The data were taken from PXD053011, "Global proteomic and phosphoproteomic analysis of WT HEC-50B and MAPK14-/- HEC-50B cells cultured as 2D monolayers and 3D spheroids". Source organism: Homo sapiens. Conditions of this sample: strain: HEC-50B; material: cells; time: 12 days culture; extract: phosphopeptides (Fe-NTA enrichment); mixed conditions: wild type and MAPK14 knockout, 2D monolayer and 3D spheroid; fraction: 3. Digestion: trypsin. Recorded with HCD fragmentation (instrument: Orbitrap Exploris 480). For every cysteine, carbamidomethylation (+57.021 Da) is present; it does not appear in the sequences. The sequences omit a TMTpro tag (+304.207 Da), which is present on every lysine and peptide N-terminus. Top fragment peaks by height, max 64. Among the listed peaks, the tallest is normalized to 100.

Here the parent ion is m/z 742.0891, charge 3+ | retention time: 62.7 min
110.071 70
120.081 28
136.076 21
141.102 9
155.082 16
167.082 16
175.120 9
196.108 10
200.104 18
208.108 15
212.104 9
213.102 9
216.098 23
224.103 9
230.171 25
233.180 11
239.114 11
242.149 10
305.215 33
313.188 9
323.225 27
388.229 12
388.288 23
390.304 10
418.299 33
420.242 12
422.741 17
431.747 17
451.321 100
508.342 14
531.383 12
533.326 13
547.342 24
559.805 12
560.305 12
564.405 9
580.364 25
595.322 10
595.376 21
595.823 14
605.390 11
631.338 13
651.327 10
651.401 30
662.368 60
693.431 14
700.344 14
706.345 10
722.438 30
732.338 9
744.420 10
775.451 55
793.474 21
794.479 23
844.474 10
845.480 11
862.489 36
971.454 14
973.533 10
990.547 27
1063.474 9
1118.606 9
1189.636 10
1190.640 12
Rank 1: IEDLSQQAQLAAAEK with an M+1 precursor (prob. 90%)
Mods: only the fixed ones | Calculated mass: 2222.2404 Da | Intensity explained: 50% | Neutral mass: 2223.245 Da (M+1 peak)
Marked peaks:
451.321 → y(1)
662.368 → b(3)
775.451 → b(4)
862.489 → b(5)
305.215 → whole tag
418.299 → b(1)
651.401 → y(3)
722.438 → y(4)
990.547 → b(6)
580.364 → y(2)
547.342 → b(2)
216.098 → internal-SQ
794.479 → y(5) M+1
793.474 → y(5)
200.104 → internal-QA
1190.640 → b(8) M+1
845.480 → b(5)-H2O M+1
390.304 → a(1)
844.474 → b(5)-H2O
242.149 → internal-QL
1189.636 → b(8)
1118.606 → b(7)
313.188 → internal-AQL